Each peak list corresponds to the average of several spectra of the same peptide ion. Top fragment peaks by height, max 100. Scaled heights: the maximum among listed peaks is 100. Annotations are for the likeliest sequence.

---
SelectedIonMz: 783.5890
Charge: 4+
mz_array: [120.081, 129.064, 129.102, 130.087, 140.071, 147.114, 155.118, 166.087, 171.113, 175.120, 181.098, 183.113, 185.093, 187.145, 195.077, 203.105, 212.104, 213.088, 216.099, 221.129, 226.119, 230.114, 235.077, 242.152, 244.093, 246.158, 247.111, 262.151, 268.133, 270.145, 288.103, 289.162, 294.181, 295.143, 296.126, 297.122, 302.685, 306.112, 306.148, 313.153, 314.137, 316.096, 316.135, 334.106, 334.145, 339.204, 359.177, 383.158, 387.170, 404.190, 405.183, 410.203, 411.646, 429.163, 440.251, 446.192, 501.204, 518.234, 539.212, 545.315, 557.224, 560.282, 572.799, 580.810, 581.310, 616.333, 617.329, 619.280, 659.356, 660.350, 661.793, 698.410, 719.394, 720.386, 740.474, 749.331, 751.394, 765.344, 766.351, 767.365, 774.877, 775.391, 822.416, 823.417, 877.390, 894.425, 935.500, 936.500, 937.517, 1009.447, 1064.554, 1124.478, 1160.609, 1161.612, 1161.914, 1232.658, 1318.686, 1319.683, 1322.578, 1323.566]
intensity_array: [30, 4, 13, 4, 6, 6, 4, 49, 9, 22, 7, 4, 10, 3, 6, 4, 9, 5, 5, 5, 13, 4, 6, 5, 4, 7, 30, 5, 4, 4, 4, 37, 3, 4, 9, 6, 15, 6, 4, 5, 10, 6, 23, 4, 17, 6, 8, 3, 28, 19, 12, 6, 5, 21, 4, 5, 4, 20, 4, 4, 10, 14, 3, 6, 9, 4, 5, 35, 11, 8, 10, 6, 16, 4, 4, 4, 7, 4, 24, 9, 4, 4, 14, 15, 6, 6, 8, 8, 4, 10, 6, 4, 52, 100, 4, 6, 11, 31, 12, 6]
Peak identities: 175.120 -> y1, 289.162 -> y3, 404.190 -> y4, 518.234 -> y5, 619.280 -> y6, 766.351 -> y7, 894.425 -> y8, 1009.447 -> y9, 1124.478 -> y10, 1322.578 -> y12, 661.793 -> y12++, 387.170 -> y4-NH3, 501.204 -> y5-NH3, 749.331 -> y7-NH3, 877.390 -> y8-NH3, 213.088 -> b2-H2O, 314.137 -> b3-H2O, 429.163 -> b4-H2O, 203.105 -> a2, 288.103 -> internal-GM(ox)T-H2O, 295.143 -> internal-NPT-H2O, 306.112 -> internal-GM(ox)T, 313.153 -> internal-NPT, 440.251 -> internal-PTLQ, 557.224 -> internal-PTDDQ, 120.081 -> Imm-F, 767.365 -> y7 isotope, 1323.566 -> y12 isotope
Candidate: ETTDSGM(ox)TTNNPTLQTTPTDDQFTNN(deam)GGR [0.90]
Modified residues: oxidation on M7 and deamidation on N26
Chemical formula: C124H195N37O56S
Order not shown by the fragments: E1-T17, P18-T19

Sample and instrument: Material from Escherichia coli was analysed. Ion dissociation was performed by HCD.